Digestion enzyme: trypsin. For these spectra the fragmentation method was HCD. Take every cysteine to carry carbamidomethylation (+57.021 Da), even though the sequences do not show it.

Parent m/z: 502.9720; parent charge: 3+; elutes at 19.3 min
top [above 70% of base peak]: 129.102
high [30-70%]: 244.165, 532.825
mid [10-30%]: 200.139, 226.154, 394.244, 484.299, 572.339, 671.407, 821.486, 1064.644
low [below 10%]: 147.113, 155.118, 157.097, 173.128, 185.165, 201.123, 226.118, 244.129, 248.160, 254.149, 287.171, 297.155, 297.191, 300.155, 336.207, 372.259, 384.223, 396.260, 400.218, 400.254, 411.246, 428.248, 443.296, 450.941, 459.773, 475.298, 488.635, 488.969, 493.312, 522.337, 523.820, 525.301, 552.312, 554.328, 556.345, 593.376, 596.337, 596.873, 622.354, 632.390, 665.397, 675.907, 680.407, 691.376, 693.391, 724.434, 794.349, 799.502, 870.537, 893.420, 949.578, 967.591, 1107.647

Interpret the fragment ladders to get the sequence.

For the precursor at m/z 502.9720 in charge state 3+, the neutral mass is 1505.894 Da.

y series from the C-terminal end, starting value H2O + H+ (19.018):
y1 147.113: +128.095 = K
y2 244.165: +97.052 = P
y3 372.259: +128.094 = K
y4 443.296: +71.037 = A
y5 572.339: +129.043 = E
y6 671.407: +99.068 = V
y7 799.502: +128.095 = K
y8 870.537: +71.035 = A
y9 967.591: +97.054 = P
y10 1064.644: +97.053 = P
End of the y ladder to MH+: 442.26 = a gap (residues unknown)

b series (read from the N-terminus; start 1.007, a proton):
b ion 157.097: +156.090 = a gap (could be R, or G + V, in either order)
b ion 244.129: +87.032 = S

The complement of y 1064.644 lies 199.14 from b 244.129: a gap (could be A + K, in either order)

So far the sequence reads (156.090 Da)S(199.14 Da)PPAKVEAKPK, with masses in place of the unread parts.

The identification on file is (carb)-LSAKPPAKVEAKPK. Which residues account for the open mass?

156.090: (carb)-L, 156.090 by calculation
199.14: AK, 199.132 by calculation
The peptide's calculated mass is 1505.893 Da.

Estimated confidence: high, 99%
Peaks accounted for: y1 = 147.11; y2 = 244.17; y3 = 372.26; y4 = 443.30; y5 = 572.34; y6 = 671.41; y6(2+) = 336.21; y7 = 799.50; y7(2+) = 400.25; y8 = 870.54; y9 = 967.59; y9(2+) = 484.30; y10 = 1064.64; y10(2+) = 532.83; y11(2+) = 596.87; y12(2+) = 632.39; y13(2+) = 675.91; y13(3+) = 450.94; b1 = 157.10; b2 = 244.13; y2-H2O = 226.15; y5-H2O = 554.33; y9-H2O = 949.58; y9-H2O(2+) = 475.30; y10-H2O(2+) = 523.82; b2-H2O = 226.12; b3-H2O = 297.16; b7-NH3 = 691.38; b9-NH3(2+) = 459.77; a1 = 129.10; a3 = 287.17; int(AK) = 200.14; int(AKP) = 297.19; int(VEA) = 300.16; int(SAKP) = 384.22; int(AKPP) = 394.24; int(PAKV) = 396.26; int(AKVE) = 428.25; int(PPAKV) = 493.31; int(PAKVE) = 525.30; int(PAKVEA) = 596.34; int(PPAKVE) = 622.35